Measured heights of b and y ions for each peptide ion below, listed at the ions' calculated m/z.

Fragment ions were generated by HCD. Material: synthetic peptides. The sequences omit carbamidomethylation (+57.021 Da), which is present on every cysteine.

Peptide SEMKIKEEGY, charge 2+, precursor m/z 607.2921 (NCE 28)
182.081;241 (y1)
217.082;816 (b2)
239.103;293 (y2)
348.122;112 (b3)
368.145;50 (y3)
423.723;27 (b7(2+))
433.735;84 (y7(2+))
476.217;94 (b4)
488.244;241 (b8(2+))
497.188;58 (y4)
499.255;999 (y8(2+))
516.755;212 (b9(2+))
563.776;93 (y9(2+))
589.301;288 (b5)
625.283;382 (y5)
717.396;52 (b6)
738.367;444 (y6)
846.439;73 (b7)
866.462;296 (y7)
975.482;94 (b8)
997.502;283 (y8)
1032.503;46 (b9)

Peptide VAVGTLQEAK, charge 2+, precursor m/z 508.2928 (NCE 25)
147.113;34 (y1)
171.113;824 (b2)
218.150;51 (y2)
270.181;146 (b3)
294.671;1 (y5(2+))
327.203;37 (b4)
345.195;17 (y6(2+))
347.193;37 (y3)
373.706;8 (y7(2+))
423.240;503 (y8(2+))
428.250;13 (b5)
458.759;54 (y9(2+))
475.251;71 (y4)
541.334;10 (b6)
588.335;108 (y5)
669.393;5 (b7)
689.383;164 (y6)
746.404;999 (y7)
798.436;9 (b8)
845.473;822 (y8)
869.473;6 (b9)
916.510;243 (y9)

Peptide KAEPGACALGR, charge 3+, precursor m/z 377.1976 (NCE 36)
175.119;878 (y1)
200.139;148 (b2)
232.140;673 (y2)
329.182;530 (b3)
345.224;897 (y3)
416.262;999 (y4)
483.256;505 (b5)
554.293;283 (b6)
576.292;394 (y5)
647.329;166 (y6)

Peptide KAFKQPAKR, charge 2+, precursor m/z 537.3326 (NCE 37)
175.119;999 (y1)
200.139;46 (b2)
347.208;51 (b3)
364.232;48 (y6(2+))
471.304;276 (y4)
473.285;80 (y8(2+))
599.362;202 (y5)
727.457;143 (y6)
874.526;240 (y7)
945.563;254 (y8)

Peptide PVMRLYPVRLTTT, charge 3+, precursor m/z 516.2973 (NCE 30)
120.066;329 (y1)
197.128;120 (b2)
221.113;67 (y2)
242.639;83 (b4(2+))
299.181;122 (b5(2+))
380.712;216 (b6(2+))
394.237;125 (y7(2+))
429.239;42 (b7(2+))
484.270;51 (b4)
556.823;74 (b9(2+))
591.346;63 (y5)
597.354;136 (b5)
610.362;41 (y10(2+))
613.366;27 (b10(2+))
663.889;203 (b11(2+))
675.882;999 (y11(2+))
690.414;90 (y6)
714.413;312 (b12(2+))
725.416;980 (y12(2+))
760.417;136 (b6)
787.467;490 (y7)
950.531;21 (y8)
1063.615;10 (y9)